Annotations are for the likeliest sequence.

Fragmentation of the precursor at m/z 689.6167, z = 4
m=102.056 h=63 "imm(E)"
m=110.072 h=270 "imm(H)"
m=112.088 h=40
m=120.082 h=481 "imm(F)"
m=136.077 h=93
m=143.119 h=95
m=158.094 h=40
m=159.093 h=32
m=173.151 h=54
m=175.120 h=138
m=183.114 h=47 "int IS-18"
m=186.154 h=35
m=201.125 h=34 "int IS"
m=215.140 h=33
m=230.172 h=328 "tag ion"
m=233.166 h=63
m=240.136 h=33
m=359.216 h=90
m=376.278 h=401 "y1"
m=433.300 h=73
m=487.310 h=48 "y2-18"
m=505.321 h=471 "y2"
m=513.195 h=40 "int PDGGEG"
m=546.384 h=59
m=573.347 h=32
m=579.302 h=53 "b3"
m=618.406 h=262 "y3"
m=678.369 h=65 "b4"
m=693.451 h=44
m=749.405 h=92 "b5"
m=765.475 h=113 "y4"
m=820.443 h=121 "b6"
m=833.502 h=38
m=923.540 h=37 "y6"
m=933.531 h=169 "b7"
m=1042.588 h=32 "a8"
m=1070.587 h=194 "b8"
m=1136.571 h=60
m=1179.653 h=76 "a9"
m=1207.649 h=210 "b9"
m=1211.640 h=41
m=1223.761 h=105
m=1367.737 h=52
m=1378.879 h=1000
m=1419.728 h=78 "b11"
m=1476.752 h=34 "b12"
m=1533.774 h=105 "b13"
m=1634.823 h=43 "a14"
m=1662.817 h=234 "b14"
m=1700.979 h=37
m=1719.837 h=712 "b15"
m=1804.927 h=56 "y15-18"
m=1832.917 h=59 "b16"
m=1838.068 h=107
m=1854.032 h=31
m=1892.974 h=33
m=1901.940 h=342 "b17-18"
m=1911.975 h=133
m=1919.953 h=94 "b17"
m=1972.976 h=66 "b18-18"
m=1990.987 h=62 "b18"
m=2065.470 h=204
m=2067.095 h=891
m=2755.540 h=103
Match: (tmt)-DSFVAALHHPDGGEGISAFLEK(tmt)
Confidence in the match: confident
Also possible: n/a
Elemental formula: C119[13C]8H193N29[15N]2O37; Theoretical neutral mass: 2754.4383 Da; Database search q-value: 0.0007; Protein: Enoyl-CoA hydratase (H16_A1101, Q0KCM9); Position in protein: 232-253; Organism: Cupriavidus necator; Observed mass: 2754.438 Da; Order taken from the database: D1-F3, P10-D11

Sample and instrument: Source organism: Cupriavidus necator H16. Experimental condition: strain: H16; material: cells. The digest was prepared with trypsin. Acquisition instrument: Q Exactive. Charge deconvolution was applied to those fragments whose charge was readable.